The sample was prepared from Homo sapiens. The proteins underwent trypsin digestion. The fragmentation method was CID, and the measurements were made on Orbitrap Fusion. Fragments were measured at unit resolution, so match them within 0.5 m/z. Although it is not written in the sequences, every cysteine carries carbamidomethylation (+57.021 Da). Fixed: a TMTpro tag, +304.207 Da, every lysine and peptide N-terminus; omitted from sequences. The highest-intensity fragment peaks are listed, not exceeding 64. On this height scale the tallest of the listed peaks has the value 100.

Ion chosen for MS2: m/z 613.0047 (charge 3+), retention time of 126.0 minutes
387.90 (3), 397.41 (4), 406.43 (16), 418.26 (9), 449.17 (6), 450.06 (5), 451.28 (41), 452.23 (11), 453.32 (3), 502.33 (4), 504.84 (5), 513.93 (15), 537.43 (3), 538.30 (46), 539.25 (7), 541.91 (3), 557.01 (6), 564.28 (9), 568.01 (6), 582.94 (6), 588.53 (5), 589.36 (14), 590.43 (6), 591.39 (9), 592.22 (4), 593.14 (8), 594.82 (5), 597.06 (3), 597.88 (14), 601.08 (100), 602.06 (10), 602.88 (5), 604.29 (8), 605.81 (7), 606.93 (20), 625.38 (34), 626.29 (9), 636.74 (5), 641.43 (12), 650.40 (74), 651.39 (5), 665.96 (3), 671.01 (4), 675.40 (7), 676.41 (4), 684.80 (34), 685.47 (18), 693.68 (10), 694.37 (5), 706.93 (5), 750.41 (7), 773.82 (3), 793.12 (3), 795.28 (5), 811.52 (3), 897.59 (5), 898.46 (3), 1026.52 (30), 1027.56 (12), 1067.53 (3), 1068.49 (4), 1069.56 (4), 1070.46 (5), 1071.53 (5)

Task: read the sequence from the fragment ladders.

The neutral mass of the precursor (m/z 613.0047, 3+) is 1835.992 Da.

y ions: C-terminus first, starting mass water plus a proton (19.018):
y1 451.28: +432.26 = K(+304.21)
y2 538.30: +87.02 = S
y3 625.38: +87.08 = S
y4 811.52: +186.14 = W
Gap between the last y ion and the whole peptide (MH+): 1025.48 = a gap, not read here

From the N-terminus, the b series, with one proton (1.007) as its origin:
b1 418.26: +417.25 = L/I with the terminal +304.21
b? 750.41: +332.15 = a gap, not read here
b? 897.59: +147.18 = F
b? 1026.52: +128.93 = E

Sequence with mass gaps: L(332.15 Da)FEWSSK. Each L may be isoleucine.

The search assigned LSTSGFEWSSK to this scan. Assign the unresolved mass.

The gap of 332.15 is STSG, calculated 332.133.
Calculated mass 1835.991 Da; observed 1835.992 Da.

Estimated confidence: confident
Labelled peaks:
406.43  y4++
418.26  b1
451.28  y1
452.23  y1 M+1
513.93  b7++
538.30  y2
539.25  y2 M+1
564.28  y7-NH3++ or y7-H2O++
589.36  b3-NH3
590.43  b3-NH3 M+1
597.88  b8-H2O++
625.38  y3
626.29  y3 M+1
641.43  b9-H2O++
650.40  b9++
675.40  b4-H2O
684.80  b10-H2O++
693.68  b10++
750.41  b5
811.52  y4
897.59  b6
898.46  b6 M+1
1026.52  b7
1027.56  b7 M+1
1069.56  y6-H2O